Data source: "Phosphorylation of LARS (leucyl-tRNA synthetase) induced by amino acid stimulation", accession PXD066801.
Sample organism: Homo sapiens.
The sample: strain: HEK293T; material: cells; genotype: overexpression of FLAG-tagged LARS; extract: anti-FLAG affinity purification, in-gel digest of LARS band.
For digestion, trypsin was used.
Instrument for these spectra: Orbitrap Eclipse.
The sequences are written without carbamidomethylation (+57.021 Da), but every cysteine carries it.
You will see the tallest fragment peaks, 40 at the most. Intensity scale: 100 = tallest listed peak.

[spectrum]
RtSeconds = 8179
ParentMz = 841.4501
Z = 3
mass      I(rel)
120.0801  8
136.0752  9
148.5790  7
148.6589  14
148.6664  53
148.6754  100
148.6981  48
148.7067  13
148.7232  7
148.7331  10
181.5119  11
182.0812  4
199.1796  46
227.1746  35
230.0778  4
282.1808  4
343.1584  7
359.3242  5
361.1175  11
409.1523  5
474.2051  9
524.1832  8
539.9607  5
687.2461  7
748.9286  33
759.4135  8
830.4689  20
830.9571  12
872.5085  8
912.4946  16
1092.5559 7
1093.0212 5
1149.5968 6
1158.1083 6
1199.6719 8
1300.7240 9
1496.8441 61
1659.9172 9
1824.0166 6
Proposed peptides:
1. IIIDNMYYPVTLDVLHQIFSK [probable, 90%]
Theoretical neutral mass: 2521.3291 Da
Mass error: -0.2 ppm
Backbone bonds with an ion: 7 of 20
Protein: Polypyrimidine tract-binding protein 2 (PTBP2, Q9UKA9)
Species: Homo sapiens
Measured neutral mass: 2521.328 Da
Order not shown by the fragments: I3-Y7, P9-V10, L12-V14, H16-K21
Fragment ions: y6 at 759.4135; y7 at 872.5085; y10 at 1199.6719; y11 at 1300.7240; y13 at 1496.8441; y13^2+ at 748.9286; y14 at 1659.9172; y14^2+ at 830.4689; b2 at 227.1746; a2 at 199.1796; internal-IDN at 343.1584; internal-DNM at 361.1175; internal-NMY at 409.1523; internal-DNMY at 524.1832; immonium F at 120.0801; immonium Y at 136.0752